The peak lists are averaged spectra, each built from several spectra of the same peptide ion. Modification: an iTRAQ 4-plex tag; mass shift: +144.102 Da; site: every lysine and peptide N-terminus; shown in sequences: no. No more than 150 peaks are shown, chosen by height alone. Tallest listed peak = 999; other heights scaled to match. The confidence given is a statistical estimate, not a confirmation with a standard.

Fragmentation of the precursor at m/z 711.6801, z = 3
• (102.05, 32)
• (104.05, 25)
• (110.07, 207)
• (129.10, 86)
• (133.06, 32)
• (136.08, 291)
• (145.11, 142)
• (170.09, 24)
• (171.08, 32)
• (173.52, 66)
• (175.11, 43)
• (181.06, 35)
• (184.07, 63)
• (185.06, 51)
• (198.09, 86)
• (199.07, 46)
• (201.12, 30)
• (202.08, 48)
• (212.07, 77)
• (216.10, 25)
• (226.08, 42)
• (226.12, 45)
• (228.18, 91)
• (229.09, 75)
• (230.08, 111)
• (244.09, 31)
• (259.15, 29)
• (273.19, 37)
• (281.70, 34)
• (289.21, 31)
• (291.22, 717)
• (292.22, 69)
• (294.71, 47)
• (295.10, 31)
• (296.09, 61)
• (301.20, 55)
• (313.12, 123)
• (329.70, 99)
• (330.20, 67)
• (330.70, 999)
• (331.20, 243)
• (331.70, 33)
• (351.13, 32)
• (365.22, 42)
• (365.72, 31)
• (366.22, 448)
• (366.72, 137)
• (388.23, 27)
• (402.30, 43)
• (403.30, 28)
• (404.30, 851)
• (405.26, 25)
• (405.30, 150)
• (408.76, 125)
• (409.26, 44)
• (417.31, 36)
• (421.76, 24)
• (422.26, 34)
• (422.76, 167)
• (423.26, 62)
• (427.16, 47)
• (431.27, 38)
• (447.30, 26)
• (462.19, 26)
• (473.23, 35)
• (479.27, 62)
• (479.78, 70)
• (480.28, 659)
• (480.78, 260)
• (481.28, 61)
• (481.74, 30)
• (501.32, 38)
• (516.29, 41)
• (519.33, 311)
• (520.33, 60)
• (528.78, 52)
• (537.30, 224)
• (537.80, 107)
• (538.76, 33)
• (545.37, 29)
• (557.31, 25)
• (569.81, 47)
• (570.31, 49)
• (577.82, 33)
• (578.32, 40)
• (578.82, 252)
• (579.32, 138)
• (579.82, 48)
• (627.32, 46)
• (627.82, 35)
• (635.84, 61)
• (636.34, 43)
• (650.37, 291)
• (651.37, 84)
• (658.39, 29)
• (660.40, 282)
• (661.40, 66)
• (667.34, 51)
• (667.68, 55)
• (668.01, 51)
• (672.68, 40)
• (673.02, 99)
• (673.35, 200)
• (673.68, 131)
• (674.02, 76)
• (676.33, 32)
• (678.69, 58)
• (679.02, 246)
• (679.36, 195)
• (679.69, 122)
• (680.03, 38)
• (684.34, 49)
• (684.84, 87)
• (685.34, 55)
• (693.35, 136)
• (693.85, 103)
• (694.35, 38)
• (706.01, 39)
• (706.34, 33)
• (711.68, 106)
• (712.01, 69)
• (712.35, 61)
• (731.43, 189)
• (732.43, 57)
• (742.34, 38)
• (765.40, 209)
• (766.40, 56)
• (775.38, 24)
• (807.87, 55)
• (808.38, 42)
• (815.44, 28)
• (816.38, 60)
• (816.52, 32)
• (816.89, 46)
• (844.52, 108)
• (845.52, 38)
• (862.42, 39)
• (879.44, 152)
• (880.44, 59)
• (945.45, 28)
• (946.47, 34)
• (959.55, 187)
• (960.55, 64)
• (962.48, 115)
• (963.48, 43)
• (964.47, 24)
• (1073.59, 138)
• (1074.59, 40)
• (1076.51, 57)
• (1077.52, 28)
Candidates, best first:
1. KQDALDNT(+79.97)NDMDLK - 99%
PTMs: phosphorylation on T8; Theoretical neutral mass: 2132.0186 Da; Matched intensity: 71%; Taxon: Plasmodium falciparum; Order not shown by the fragments: none
Matched peaks: 291.22 (y1); 404.30 (y2); 519.33 (y3); 650.37 (y4); 765.40 (y5); 879.44 (y6); 417.31 (b1); 545.37 (b2); 273.19 (b2^2); 660.40 (b3); 330.70 (b3^2); 731.43 (b4); 366.22 (b4^2); 844.52 (b5); 422.76 (b5^2); 959.55 (b6); 480.28 (b6^2); 1073.59 (b7); 537.30 (b7^2); 742.34 (b10^2); 501.32 (y3-H2O); 862.42 (y6-NH3); 962.48 (y7-H3PO4); 481.74 (y7-H3PO4^2); 1076.51 (y8-H3PO4); 538.76 (y8-H3PO4^2); 528.78 (b7-NH3^2); 578.82 (b8-H3PO4^2); 635.84 (b9-H3PO4^2); 693.35 (b10-H3PO4^2); 816.38 (b12-H3PO4^2); 816.52 (a5); 679.02 (parent-H3PO4^3); 706.01 (parent-NH3^3); 711.68 (parent^3); 202.08 (int(DN-CO)); 216.10 (int(QD-CO)); 230.08 (int(DN)); 244.09 (int(QD)); 104.05 (imm M); 145.11 (whole tag); 292.22 (y1 13C); 331.20 (b3^2 13C); 331.70 (b3^2 13C2); 366.72 (b4^2 13C); 405.30 (y2 13C); 423.26 (b5^2 13C); 480.78 (b6^2 13C); 481.28 (b6^2 13C2); 520.33 (y3 13C); 537.80 (b7^2 13C); 579.32 (b8-H3PO4^2 13C); 579.82 (b8-H3PO4^2 13C2); 636.34 (b9-H3PO4^2 13C); 651.37 (y4 13C); 661.40 (b3 13C); 679.36 (parent-H3PO4^3 13C); 679.69 (parent-H3PO4^3 13C2); 680.03 (parent-H3PO4^3 13C3); 693.85 (b10-H3PO4^2 13C); 694.35 (b10-H3PO4^2 13C2); 706.34 (parent-NH3^3 13C); 712.01 (parent^3 13C); 712.35 (parent^3 13C2); 732.43 (b4 13C); 766.40 (y5 13C); 816.89 (b12-H3PO4^2 13C); 845.52 (b5 13C); 880.44 (y6 13C); 960.55 (b6 13C); 963.48 (y7-H3PO4 13C); 964.47 (y7-H3PO4 13C2); 1074.59 (b7 13C); 1077.52 (y8-H3PO4 13C)

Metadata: Species: Plasmodium falciparum. Fragmentation mode: HCD.